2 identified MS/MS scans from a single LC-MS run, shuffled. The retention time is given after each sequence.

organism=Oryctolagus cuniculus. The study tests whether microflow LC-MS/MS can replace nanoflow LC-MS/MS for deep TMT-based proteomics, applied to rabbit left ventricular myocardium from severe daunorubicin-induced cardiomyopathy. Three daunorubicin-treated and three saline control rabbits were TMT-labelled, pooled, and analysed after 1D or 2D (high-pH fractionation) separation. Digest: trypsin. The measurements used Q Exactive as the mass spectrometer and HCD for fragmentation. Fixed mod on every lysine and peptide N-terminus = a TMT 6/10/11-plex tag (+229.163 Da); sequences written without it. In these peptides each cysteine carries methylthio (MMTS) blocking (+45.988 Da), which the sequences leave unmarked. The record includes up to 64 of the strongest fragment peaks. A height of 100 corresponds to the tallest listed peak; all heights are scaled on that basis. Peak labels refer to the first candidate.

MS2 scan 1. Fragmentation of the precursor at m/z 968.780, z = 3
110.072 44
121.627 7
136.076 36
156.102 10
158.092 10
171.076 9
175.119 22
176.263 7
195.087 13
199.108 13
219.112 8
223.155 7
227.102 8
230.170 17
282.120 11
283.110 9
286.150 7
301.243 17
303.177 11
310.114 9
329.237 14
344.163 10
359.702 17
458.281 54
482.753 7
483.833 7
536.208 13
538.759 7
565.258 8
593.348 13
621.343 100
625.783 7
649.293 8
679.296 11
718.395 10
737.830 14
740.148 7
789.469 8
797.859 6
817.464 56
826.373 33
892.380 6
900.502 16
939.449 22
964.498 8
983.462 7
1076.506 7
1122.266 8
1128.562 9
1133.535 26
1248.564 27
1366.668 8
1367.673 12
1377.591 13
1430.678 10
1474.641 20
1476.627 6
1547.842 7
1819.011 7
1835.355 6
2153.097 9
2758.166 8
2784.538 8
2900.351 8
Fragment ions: {"175.119": "y1", "303.177": "y2", "565.258": "y4", "679.296": "y5", "826.373": "y6", "939.449": "y7", "1076.506": "y8", "538.759": "y8²⁺", "1133.535": "y9", "1248.564": "y10", "1377.591": "y11", "1474.641": "y12", "737.830": "y12²⁺", "329.237": "b1", "458.281": "b2", "621.343": "b3", "718.395": "b4", "817.464": "b5", "964.498": "b6", "1430.678": "b10", "158.092": "y1-NH3", "286.150": "y2-NH3", "900.502": "b6-CH4SO", "1366.668": "b10-CH4SO", "301.243": "a1", "593.348": "a3", "789.469": "a5", "195.087": "int GH", "199.108": "int PE-CO", "227.102": "int PE", "310.114": "int N[Deamidated]GH", "344.163": "int PVM[Oxidation]", "536.208": "int PEN[Deamidated]GH", "649.293": "int PEN[Deamidated]GHL", "110.072": "Imm-H", "136.076": "Imm-Y", "230.170": "whole tag", "1367.673": "b10-CH4SO isotope"}
Putative peptide: VEYPVM[Oxidation]YSTDPEN[Deamidated]GHLFNCIQR [0.99]
Elution time: 74.9 minutes

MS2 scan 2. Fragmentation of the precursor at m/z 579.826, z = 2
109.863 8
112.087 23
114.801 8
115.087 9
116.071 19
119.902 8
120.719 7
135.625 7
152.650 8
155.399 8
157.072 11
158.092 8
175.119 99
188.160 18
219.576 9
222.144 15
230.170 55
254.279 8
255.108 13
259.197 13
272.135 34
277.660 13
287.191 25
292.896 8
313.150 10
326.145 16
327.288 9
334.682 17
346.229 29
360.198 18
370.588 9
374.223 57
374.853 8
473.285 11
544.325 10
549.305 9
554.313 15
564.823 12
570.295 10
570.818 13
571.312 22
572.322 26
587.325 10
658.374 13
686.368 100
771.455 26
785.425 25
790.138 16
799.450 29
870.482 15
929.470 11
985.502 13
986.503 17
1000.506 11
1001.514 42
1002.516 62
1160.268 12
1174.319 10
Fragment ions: {"175.119": "y1", "360.198": "y3", "473.285": "y4", "587.325": "y5", "785.425": "y7", "287.191": "b1", "374.223": "b2", "572.322": "b4", "686.368": "b5", "799.450": "b6", "870.482": "b7", "158.092": "y1-NH3", "272.135": "y2-NH3", "570.295": "y5-NH3", "554.313": "b4-H2O", "259.197": "a1", "346.229": "a2", "544.325": "a4", "658.374": "a5", "771.455": "a6", "570.818": "precursor-H2O²⁺", "571.312": "precursor-NH3²⁺", "313.150": "int PTN", "112.087": "Imm-R-NH3", "230.170": "whole tag"}
Putative peptide: GSPTNLANR [0.99]
Elution time: 27.8 minutes